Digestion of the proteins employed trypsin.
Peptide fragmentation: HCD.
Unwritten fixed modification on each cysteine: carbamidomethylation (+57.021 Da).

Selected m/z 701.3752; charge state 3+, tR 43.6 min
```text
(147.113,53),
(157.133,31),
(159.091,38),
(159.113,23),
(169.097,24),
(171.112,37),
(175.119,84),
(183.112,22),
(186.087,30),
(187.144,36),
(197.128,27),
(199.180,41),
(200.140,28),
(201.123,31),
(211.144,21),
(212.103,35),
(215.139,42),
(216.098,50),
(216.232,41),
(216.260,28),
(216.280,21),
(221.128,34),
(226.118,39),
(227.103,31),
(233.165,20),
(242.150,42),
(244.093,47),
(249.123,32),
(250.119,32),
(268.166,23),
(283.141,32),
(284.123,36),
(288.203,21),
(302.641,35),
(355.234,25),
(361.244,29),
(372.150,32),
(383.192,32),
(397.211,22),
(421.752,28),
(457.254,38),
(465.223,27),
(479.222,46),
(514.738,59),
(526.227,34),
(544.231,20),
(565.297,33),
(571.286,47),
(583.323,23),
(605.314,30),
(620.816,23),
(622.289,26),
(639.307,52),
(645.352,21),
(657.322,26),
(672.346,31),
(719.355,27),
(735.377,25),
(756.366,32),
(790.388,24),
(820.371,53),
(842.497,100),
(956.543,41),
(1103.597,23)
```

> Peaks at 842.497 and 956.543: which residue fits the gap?
The match is asparagine (N): gap 114.046, residue mass 114.043.

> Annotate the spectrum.
842.497 → y8
147.113 → y1
639.307 → b6-H2O
216.098 → a2
244.093 → b2
956.543 → y9
284.123 → internal PAD
526.227 → b5-H2O
372.150 → b3
383.192 → internal PADV
283.141 → internal NPA
361.244 → y3
421.752 → y8²⁺
657.322 → b6
355.234 → internal ILQ
1103.597 → y10
544.231 → b5

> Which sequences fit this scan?
NEQATILQTFNPADVVTIK [confident]

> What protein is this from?
SH3 and multiple ankyrin repeat domains protein (EmuJ_001127100, A0A068YG58), residues 432 to 450.

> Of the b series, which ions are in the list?
b2, b3, b5 and b6.

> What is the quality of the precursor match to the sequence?
With a calculated m/z of 701.3758, the error comes to -0.8 ppm.

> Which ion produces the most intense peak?
That peak, m/z 842.497, is y8: the last 8 residues (PADVVTIK), charge 1+.